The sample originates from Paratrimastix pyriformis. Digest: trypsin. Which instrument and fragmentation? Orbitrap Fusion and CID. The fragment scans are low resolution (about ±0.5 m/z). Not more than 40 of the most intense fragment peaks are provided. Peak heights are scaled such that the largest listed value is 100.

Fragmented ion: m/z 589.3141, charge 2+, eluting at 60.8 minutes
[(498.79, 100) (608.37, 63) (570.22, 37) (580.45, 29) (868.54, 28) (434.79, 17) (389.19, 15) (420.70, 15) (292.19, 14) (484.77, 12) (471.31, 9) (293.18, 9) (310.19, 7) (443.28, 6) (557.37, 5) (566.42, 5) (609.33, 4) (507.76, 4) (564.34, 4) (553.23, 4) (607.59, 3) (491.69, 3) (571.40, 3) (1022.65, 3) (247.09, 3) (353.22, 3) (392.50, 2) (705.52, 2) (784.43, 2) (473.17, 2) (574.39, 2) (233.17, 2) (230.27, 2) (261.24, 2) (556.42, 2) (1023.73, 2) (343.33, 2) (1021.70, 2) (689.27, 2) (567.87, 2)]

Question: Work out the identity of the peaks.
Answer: 292.19 y2-H2O | 310.19 y2 | 343.33 b1 | 353.22 b4(2+) | 434.79 b5(2+) | 443.28 a2 | 471.31 b2 | 473.17 y3 | 498.79 b6(2+) | 553.23 y4-NH3 | 570.22 y4 | 571.40 y4 13C | 608.37 b3 | 609.33 b3 13C | 689.27 y5-H2O | 705.52 b4 | 868.54 b5

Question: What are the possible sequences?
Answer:
  (tmt)-IQHPYQY	confident

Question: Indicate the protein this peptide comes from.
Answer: non-specific serine/threonine protein kinase (PAPYR_7445, A0ABQ8UD33), residues 995 to 1001.

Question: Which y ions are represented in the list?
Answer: y2, y3 and y4.